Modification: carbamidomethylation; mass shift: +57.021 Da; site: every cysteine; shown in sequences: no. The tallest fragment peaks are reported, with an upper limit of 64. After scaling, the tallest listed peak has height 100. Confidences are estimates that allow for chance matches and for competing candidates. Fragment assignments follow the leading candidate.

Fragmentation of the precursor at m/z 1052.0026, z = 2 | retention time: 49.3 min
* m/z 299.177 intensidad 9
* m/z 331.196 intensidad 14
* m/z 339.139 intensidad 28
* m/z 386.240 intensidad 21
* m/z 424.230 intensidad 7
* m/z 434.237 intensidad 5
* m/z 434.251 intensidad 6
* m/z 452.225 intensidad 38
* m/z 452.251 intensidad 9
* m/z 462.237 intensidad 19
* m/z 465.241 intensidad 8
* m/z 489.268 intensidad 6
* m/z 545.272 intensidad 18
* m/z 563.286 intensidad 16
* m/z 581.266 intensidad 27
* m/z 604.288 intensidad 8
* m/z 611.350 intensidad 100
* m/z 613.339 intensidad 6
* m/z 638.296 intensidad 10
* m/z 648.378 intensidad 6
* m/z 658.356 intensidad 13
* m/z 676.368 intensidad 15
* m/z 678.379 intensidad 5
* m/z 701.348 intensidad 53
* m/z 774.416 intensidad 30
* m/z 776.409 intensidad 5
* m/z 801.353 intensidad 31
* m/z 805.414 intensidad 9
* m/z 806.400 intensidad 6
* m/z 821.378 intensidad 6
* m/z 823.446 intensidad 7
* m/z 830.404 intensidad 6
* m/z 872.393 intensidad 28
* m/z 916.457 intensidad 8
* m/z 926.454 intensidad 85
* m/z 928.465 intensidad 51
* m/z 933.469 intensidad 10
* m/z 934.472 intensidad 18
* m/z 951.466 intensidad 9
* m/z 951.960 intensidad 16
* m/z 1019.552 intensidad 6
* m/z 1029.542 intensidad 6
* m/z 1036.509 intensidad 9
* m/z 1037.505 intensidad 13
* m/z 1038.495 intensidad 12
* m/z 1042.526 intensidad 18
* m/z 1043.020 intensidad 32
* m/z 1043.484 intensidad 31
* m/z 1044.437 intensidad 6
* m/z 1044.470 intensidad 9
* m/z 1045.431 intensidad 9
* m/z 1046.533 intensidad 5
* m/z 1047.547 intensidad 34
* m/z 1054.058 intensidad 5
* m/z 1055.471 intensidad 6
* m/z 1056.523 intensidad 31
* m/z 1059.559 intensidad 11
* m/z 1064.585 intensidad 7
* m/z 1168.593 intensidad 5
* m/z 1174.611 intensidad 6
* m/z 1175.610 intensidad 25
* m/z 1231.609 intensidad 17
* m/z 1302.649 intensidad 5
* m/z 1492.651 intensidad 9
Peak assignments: 339.14 b3+, 386.24 y4+, 424.23 a4+, 452.23 b4+, 581.27 b5+, 611.35 y6+, 638.30 b6+, 774.42 y7+, 801.35 b7+, 872.39 b8+, 951.47 y17++, 951.96 y17++ M+1, 1042.53 y9-NH3+, 1043.48 precursor-NH3++, 1044.44 b10+, 1059.56 y9+, 1231.61 y11+, 1302.65 y12+, 1492.65 b13+
Likeliest peptide: SNHIEGYAGDVWYPQPAAK (high)
Modified residues: none
Formula: C96H135N25O29
Theoretical neutral mass: 2101.9858 Da
Explained intensity: 41%
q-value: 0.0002
Observed mass: 2101.991 Da
Another precursor seems to contribute: IGQYTIEQIQPQPDGTPSK (2+), giving 331.20 y3+, 462.24 b4+, 489.27 y5+, 563.29 b5+, 676.37 b6+, 701.35 y7+, 805.41 b7+, 926.45 y9+, 933.47 b8+, 1174.61 b10+

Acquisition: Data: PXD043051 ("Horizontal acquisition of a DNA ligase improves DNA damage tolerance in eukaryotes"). Source species: Adineta vaga. Sample details: material: whole animal soluble protein extract. Enzyme: trypsin. Analysis was carried out on timsTOF Pro.